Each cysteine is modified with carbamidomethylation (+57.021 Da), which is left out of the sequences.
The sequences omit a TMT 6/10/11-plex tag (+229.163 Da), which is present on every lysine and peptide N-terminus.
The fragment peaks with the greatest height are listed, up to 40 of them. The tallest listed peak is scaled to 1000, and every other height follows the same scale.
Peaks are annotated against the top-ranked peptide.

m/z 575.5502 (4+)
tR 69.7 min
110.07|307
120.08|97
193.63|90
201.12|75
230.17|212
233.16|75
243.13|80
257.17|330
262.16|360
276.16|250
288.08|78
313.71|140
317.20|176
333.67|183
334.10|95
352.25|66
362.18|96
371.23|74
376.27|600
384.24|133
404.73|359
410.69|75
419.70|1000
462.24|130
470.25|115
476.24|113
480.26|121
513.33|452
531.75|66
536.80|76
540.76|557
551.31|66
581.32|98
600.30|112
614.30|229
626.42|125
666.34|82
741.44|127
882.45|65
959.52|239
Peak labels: 376.27 (y1 +K); 513.33 (y2 +H); 257.17 (y2^2); 626.42 (y3 +L); 313.71 (y3^2); 741.44 (y4 +D); 371.23 (y4^2); 959.52 (y6 +SM); 480.26 (y6^2); 536.80 (y7^2 +I); 317.20 (b1 +S); 551.31 (b3 +PH); 276.16 (b3^2); 666.34 (b4 +D); 333.67 (b4^2); 362.18 (b5^2 +G); 419.70 (b6^2 +D); 476.24 (b7^2 +L); 540.76 (b8^2 +E); 614.30 (b9^2 +F); 410.69 (b6-H2O^2); 531.75 (b8-H2O^2); 201.12 (internal IS); 243.13 (internal LE); 288.08 (internal DGD); 334.10 (internal SMD); 110.07 (imm H); 120.08 (imm F); 230.17 (intact tag)
Candidate peptides: {"SPHDGDLEFISMDLHK": "99%"}
Calculated monoisotopic mass: 2298.1720 Da; Backbone bonds with an ion: 13 of 15; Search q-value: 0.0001; Species: Mus musculus

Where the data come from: Species in the dataset: Homo sapiens and Mus musculus. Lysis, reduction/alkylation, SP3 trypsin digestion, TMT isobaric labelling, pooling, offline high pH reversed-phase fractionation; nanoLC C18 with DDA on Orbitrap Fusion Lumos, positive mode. Recorded for this sample: method: TMT isobaric labelling, high pH reversed-phase fractionation, nanoLC-MS/MS DDA; fraction: fraction 11. The protease used was trypsin. The peptide ions were fragmented by HCD.